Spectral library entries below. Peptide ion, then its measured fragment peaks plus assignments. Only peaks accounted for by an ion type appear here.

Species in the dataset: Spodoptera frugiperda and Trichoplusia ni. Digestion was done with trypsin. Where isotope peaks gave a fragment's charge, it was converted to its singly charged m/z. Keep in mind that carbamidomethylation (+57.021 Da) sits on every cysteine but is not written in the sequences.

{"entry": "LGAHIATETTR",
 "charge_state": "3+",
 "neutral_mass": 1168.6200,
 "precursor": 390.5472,
 "mz_array": [158.093,171.112,175.119,185.129,203.103,209.104,223.156,251.150,259.140,266.125,276.167,322.188,351.214,360.189,377.214,379.210,455.737,488.249,492.295,506.256,528.772,607.306,646.365,660.330,678.343,773.418,791.426,928.486],
 "intensity_array": [3,2,14,2,2,8,14,11,6,62,12,5,17,4,27,29,2,3,2,18,6,33,2,18,100,8,57,19],
 "annotation": ["y1-NH3","b2","y1","int IA","int TT","int AH","int HI-CO","int HI","y2-NH3","int GAH","y2","int AHI","a4","y3-NH3","y3","b4","y8-H2O 2+","y4-H2O","b5","y4","y10 2+","y5","b7-H2O","y6-H2O","y6","y7-H2O","y7","y8"]}
Posterior probability: 99%

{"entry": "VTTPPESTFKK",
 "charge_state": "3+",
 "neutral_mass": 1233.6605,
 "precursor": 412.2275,
 "mz_array": [120.081,129.102,130.087,147.113,173.129,183.113,201.124,275.208,284.160,409.725,415.184,422.274,458.254,512.236,523.324,562.253,610.359,659.307,690.346,721.390,739.400,818.435,836.453,933.506],
 "intensity_array": [14,24,13,15,18,10,9,5,4,1,1,5,8,3,3,3,14,4,6,4,9,3,100,82],
 "annotation": ["imm. F","y1-H2O","y1-NH3","y1","a2","b2-H2O","b2","y2","b3-H2O","y7-H2O 2+","int PEST","y3","y8-H2O 2+","int PPEST","y4","int PESTF","y5","int PPESTF","int PESTFK","y6-H2O","y6","y7-H2O","y7","y8"]}
Posterior probability: 99%